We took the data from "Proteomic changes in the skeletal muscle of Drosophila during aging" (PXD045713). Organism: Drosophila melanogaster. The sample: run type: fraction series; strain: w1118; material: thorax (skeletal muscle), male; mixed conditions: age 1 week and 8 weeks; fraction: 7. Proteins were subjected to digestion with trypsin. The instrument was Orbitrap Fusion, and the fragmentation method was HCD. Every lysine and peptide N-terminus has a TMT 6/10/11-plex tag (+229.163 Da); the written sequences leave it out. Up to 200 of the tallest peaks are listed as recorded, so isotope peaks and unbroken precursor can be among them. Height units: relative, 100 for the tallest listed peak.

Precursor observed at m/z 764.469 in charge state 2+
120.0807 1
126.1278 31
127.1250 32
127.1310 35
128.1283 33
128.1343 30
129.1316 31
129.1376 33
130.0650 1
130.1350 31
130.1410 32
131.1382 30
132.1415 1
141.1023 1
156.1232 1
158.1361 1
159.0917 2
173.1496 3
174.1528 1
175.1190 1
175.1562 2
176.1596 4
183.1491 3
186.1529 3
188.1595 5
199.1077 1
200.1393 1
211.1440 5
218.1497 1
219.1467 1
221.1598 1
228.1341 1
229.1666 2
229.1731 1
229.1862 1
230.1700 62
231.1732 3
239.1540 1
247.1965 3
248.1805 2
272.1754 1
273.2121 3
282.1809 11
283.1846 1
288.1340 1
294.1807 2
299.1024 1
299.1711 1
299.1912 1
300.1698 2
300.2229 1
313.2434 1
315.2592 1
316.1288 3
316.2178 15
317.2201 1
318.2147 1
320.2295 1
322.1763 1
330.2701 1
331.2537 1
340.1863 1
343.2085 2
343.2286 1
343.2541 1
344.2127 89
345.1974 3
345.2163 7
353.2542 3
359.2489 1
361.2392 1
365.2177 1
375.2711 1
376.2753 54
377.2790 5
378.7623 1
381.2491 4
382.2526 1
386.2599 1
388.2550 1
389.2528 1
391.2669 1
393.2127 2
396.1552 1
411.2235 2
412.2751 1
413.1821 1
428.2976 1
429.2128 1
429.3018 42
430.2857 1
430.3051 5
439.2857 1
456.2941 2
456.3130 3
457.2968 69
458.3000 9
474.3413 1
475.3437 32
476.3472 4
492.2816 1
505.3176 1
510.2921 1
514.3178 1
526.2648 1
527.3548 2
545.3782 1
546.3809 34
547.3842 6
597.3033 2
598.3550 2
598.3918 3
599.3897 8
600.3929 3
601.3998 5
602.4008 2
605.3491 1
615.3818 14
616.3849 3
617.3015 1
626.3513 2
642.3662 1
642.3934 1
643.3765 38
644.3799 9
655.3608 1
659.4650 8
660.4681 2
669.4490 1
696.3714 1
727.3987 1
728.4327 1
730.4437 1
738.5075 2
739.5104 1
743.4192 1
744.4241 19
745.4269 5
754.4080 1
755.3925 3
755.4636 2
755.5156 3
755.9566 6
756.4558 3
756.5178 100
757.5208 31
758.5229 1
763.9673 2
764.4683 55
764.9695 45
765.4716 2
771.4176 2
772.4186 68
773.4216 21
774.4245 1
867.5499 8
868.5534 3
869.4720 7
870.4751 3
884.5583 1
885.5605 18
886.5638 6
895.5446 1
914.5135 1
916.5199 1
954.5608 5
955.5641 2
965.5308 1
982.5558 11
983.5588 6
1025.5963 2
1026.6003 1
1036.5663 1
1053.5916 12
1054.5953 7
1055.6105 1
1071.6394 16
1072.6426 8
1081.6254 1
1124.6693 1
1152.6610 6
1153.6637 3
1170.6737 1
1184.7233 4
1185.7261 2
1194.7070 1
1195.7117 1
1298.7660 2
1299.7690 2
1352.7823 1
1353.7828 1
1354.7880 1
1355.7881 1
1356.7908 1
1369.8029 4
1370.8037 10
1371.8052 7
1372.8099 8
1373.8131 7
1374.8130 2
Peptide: NIWEPLAVK, very strong
Modified residues: only the fixed ones
Chemical formula: C67[13C]8H120N14[15N]2O17
Matched intensity: 89%
Cleavages seen: 8 of 8
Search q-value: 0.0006
Protein: T-complex protein 1 subunit gamma (CCT3, P48605)
Taxon: Drosophila melanogaster
Precursor neutral mass: 1526.923 Da
Residues the ladder does not order: none
Fragment annotation: {"376.2753": "y1", "475.3437": "y2", "546.3809": "y3", "659.4650": "y4", "756.5178": "y5", "378.7623": "y5²⁺", "885.5605": "y6", "1071.6394": "y7", "1184.7233": "y8", "344.2127": "b1", "457.2968": "b2", "643.3765": "b3", "772.4186": "b4", "869.4720": "b5", "982.5558": "b6", "1053.5916": "b7", "1152.6610": "b8", "359.2489": "y1-NH3", "867.5499": "y6-H2O", "439.2857": "b2-H2O", "626.3513": "b3-NH3", "754.4080": "b4-H2O", "755.3925": "b4-NH3", "965.5308": "b6-NH3", "1036.5663": "b7-NH3", "316.2178": "a1", "429.3018": "a2", "615.3818": "a3", "744.4241": "a4", "954.5608": "a6", "1025.5963": "a7", "1124.6693": "a8", "755.4636": "prec-H2O²⁺", "755.9566": "prec-NH3²⁺", "764.4683": "prec²⁺", "183.1491": "PL-CO internal", "211.1440": "PL internal", "272.1754": "IW-CO internal", "282.1809": "PLA internal", "288.1340": "WE-CO internal", "300.1698": "IW internal", "316.1288": "WE internal", "322.1763": "EPL-H2O internal", "340.1863": "EPL internal", "381.2491": "PLAV internal", "411.2235": "EPLA internal", "413.1821": "WEP internal", "429.2128": "IWE internal", "526.2648": "IWEP internal", "159.0917": "immonium W", "230.1700": "whole tag", "126.1278": "reporter ion", "127.1250": "reporter ion", "127.1310": "reporter ion", "128.1283": "reporter ion", "128.1343": "reporter ion", "129.1316": "reporter ion", "129.1376": "reporter ion", "130.1350": "reporter ion", "130.1410": "reporter ion", "131.1382": "reporter ion", "132.1415": "reporter ion iso1", "231.1732": "whole tag iso1", "283.1846": "PLA internal iso1", "317.2201": "a1 iso1", "345.2163": "b1 iso1", "377.2790": "y1 iso1", "382.2526": "PLAV internal iso1", "430.3051": "a2 iso1", "458.3000": "b2 iso1", "476.3472": "y2 iso1", "547.3842": "y3 iso1", "616.3849": "a3 iso1", "644.3799": "b3 iso1", "660.4681": "y4 iso1", "745.4269": "a4 iso1", "756.4558": "prec-NH3²⁺ iso1", "757.5208": "y5 iso1", "758.5229": "y5 iso2", "764.9695": "prec²⁺ iso1", "765.4716": "prec²⁺ iso2", "773.4216": "b4 iso1", "774.4245": "b4 iso2", "868.5534": "y6-H2O iso1", "870.4751": "b5 iso1", "886.5638": "y6 iso1", "955.5641": "a6 iso1", "983.5588": "b6 iso1", "1026.6003": "a7 iso1", "1054.5953": "b7 iso1", "1072.6426": "y7 iso1", "1153.6637": "b8 iso1", "1185.7261": "y8 iso1"}